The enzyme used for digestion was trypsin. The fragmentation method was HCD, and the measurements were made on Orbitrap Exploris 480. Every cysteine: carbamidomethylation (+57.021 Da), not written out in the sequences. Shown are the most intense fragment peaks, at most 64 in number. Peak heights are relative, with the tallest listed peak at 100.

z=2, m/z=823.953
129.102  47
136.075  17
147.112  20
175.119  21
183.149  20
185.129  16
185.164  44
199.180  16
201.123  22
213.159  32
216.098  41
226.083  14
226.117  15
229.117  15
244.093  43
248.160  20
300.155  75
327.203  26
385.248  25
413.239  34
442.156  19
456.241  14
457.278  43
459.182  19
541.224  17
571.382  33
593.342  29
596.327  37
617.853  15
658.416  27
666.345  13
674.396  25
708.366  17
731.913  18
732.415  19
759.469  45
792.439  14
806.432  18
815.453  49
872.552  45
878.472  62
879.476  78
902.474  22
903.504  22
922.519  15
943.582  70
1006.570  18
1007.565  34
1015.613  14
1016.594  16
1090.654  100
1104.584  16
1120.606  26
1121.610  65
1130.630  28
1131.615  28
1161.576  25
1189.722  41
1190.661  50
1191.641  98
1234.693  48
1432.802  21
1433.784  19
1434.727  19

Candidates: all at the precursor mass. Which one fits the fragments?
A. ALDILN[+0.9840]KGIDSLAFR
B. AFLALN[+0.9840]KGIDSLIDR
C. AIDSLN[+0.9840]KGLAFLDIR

ALDILN[+0.9840]KGIDSLAFR, candidate A. Matched fragment ions of the b and y series: 13 for A, 3 for B and 6 for C.

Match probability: 98%
Fragment ions:
175.119,y1
185.129,b2
300.155,b3
385.248,a4
413.239,b4
593.342,y5
617.853,y11²⁺
674.396,y12²⁺
708.366,y6
731.913,y13²⁺
732.415,y13²⁺ 13C
815.453,prec-NH3²⁺
878.472,y8
922.519,b9-NH3
1006.570,y9
1104.584,y10-NH3
1121.610,y10
1234.693,y11